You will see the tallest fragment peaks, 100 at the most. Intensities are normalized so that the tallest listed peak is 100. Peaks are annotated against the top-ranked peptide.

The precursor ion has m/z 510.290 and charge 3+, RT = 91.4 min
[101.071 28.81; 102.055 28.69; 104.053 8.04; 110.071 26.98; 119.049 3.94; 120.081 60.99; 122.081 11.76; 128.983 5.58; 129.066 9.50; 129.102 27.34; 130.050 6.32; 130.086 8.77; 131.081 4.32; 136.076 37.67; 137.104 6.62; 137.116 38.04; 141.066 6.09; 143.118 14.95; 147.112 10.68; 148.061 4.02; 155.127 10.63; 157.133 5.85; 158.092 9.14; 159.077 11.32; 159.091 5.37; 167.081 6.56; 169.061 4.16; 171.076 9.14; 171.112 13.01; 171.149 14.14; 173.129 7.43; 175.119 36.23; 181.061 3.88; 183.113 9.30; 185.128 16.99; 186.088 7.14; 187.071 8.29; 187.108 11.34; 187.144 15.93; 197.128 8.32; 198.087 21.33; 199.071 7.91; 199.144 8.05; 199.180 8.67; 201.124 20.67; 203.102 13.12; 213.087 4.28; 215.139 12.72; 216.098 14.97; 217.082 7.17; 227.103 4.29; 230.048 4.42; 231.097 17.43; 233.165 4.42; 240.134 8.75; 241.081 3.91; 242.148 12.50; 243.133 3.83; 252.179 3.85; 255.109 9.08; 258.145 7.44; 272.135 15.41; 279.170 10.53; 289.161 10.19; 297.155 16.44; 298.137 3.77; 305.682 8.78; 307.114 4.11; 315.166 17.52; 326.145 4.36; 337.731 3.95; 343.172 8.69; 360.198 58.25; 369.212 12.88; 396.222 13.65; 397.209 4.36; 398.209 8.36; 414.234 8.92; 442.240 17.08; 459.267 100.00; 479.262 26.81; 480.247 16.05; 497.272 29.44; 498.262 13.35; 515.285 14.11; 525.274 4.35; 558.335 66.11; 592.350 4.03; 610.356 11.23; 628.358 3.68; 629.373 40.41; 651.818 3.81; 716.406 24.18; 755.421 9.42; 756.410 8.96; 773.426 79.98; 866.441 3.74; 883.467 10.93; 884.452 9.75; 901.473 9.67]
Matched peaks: [(175.119, "y1 +R"), (289.161, "y2 +N"), (360.198, "y3 +A"), (459.267, "y4 +V"), (558.335, "y5 +V"), (629.373, "y6 +A"), (716.406, "y7 +S"), (773.426, "y8 +G"), (216.098, "b2 +QS"), (315.166, "b3 +V"), (414.234, "b4 +V"), (515.285, "b5 +T"), (158.092, "y1-17"), (272.135, "y2-17"), (343.172, "y3-17"), (442.240, "y4-17"), (755.421, "y8-18"), (884.452, "y9-17"), (198.087, "b2-18"), (199.071, "b2-17"), (297.155, "b3-18"), (298.137, "b3-17"), (396.222, "b4-18"), (397.209, "b4-17"), (497.272, "b5-18"), (610.356, "b6-18"), (101.071, "a1"), (131.081, "internal SA-28"), (141.066, "internal SA-18"), (143.118, "internal AV-28"), (159.077, "internal SA"), (171.112, "internal AV"), (171.149, "internal VV-28"), (173.129, "internal VT-28"), (183.113, "internal VT-18"), (186.088, "internal QG"), (187.108, "internal SV"), (187.144, "internal TL-28"), (197.128, "internal TL-18"), (199.144, "internal VV"), (201.124, "internal VT"), (215.139, "internal TL"), (240.134, "internal SAV-18"), (242.148, "internal LQ"), (258.145, "internal SAV")]
Best match: QSVVTLQGSAVVANR (prob. 99%)
Mods: none | Molecular formula: C64H113N21O22 | Calculated monoisotopic mass: 1527.8369 Da | Bonds covered: 12 of 14 | Protein: Protein phosphatase Slingshot homolog 3 (SSH3, Q8TE77) | Neutral mass: 1527.848 Da | Order not shown by the fragments: Q1-S2, L6-Q7

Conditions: Derived from Homo sapiens. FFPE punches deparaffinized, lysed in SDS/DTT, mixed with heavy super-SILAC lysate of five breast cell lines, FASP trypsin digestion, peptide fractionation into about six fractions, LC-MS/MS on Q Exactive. Experimental condition: material: breast tumour tissue (FFPE) spiked with super-SILAC mix. Proteins were digested with trypsin. Fragmentation was done with HCD.